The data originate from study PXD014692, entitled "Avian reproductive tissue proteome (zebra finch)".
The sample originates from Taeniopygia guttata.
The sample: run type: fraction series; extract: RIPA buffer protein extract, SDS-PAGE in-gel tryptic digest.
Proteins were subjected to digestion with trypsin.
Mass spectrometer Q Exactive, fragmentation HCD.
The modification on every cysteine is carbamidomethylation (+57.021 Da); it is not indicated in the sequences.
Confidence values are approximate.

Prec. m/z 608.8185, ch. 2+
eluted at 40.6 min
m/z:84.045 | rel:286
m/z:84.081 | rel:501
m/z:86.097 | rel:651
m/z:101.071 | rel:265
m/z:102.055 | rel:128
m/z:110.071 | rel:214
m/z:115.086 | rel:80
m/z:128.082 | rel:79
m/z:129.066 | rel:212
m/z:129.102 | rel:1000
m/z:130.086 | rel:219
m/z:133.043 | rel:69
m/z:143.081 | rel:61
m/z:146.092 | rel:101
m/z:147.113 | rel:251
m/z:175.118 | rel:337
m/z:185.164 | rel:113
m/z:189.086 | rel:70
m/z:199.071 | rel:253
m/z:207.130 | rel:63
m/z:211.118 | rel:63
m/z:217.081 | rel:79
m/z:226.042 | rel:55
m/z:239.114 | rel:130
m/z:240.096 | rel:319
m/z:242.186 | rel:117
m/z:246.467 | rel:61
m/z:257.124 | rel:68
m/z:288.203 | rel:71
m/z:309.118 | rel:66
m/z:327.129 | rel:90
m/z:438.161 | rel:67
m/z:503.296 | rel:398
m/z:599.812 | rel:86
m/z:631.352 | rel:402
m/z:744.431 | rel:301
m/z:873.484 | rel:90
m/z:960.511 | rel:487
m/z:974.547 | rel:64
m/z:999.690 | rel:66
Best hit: QQSELQSQIR
Assignment confidence: 99%
Modifications: none
Molecular formula: C49H85N17O19
Mass error: +1.4 ppm
Backbone bonds with an ion: 7 of 9
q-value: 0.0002
Measured neutral mass: 1215.622 Da
Ion assignments:
m/z:84.045 | rel:286 | assignment:immonium E-H2O
m/z:84.081 | rel:501 | assignment:none
m/z:86.097 | rel:651 | assignment:immonium L/I
m/z:101.071 | rel:265 | assignment:a1
m/z:102.055 | rel:128 | assignment:immonium E
m/z:110.071 | rel:214 | assignment:none
m/z:115.086 | rel:80 | assignment:none
m/z:128.082 | rel:79 | assignment:none
m/z:129.066 | rel:212 | assignment:none
m/z:129.102 | rel:1000 | assignment:none
m/z:130.086 | rel:219 | assignment:none
m/z:133.043 | rel:69 | assignment:none
m/z:143.081 | rel:61 | assignment:none
m/z:146.092 | rel:101 | assignment:none
m/z:147.113 | rel:251 | assignment:none
m/z:175.118 | rel:337 | assignment:y1
m/z:185.164 | rel:113 | assignment:none
m/z:189.086 | rel:70 | assignment:SE-CO internal
m/z:199.071 | rel:253 | assignment:SE-H2O internal
m/z:207.130 | rel:63 | assignment:none
m/z:211.118 | rel:63 | assignment:none
m/z:217.081 | rel:79 | assignment:SE internal
m/z:226.042 | rel:55 | assignment:none
m/z:239.114 | rel:130 | assignment:b2-H2O
m/z:240.096 | rel:319 | assignment:b2-NH3
m/z:242.186 | rel:117 | assignment:none
m/z:246.467 | rel:61 | assignment:none
m/z:257.124 | rel:68 | assignment:b2
m/z:288.203 | rel:71 | assignment:y2
m/z:309.118 | rel:66 | assignment:none
m/z:327.129 | rel:90 | assignment:b3-NH3
m/z:438.161 | rel:67 | assignment:none
m/z:503.296 | rel:398 | assignment:y4
m/z:599.812 | rel:86 | assignment:p-H2O++
m/z:631.352 | rel:402 | assignment:y5
m/z:744.431 | rel:301 | assignment:y6
m/z:873.484 | rel:90 | assignment:y7
m/z:960.511 | rel:487 | assignment:y8
m/z:974.547 | rel:64 | assignment:none
m/z:999.690 | rel:66 | assignment:none